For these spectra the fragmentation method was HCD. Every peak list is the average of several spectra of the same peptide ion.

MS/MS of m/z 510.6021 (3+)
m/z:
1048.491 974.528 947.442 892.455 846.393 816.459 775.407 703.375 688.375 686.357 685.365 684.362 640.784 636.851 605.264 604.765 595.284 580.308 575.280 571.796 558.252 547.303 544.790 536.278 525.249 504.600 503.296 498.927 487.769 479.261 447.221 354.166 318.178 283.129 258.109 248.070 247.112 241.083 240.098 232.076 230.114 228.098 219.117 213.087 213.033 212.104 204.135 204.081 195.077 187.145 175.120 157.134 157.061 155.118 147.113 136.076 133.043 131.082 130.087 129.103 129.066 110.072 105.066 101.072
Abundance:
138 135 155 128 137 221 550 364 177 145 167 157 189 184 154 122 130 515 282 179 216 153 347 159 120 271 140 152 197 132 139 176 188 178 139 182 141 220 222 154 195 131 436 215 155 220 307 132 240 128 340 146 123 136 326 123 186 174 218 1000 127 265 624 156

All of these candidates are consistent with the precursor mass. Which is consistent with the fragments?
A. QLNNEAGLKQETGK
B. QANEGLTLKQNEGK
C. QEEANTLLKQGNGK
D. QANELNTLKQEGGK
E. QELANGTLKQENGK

Choice E (QELANGTLKQENGK). Match counts for b and y ions: 2 for A, 6 for B, 5 for C, 5 for D and 13 for E.

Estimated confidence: 99%
Identified fragments:
ion	m/z
a1	101.072
y1-18	129.103
y1-17	130.087
y1	147.113
y2	204.135
a2	230.114
b2-18	240.098
b2-17	241.083
b2	258.109
y3	318.178
b3-17	354.166
y4	447.221
y9(2+)	487.769
prec-18(3+)	504.600
y10-17(2+)	536.278
y10(2+)	544.790
y5-17	558.252
y11-17(2+)	571.796
y5	575.280
y11(2+)	580.308
b6-18	595.284
y12(2+)	636.851
y6-18	685.365
y6-18+i	686.357
y6	703.375
y7	816.459
y9	974.528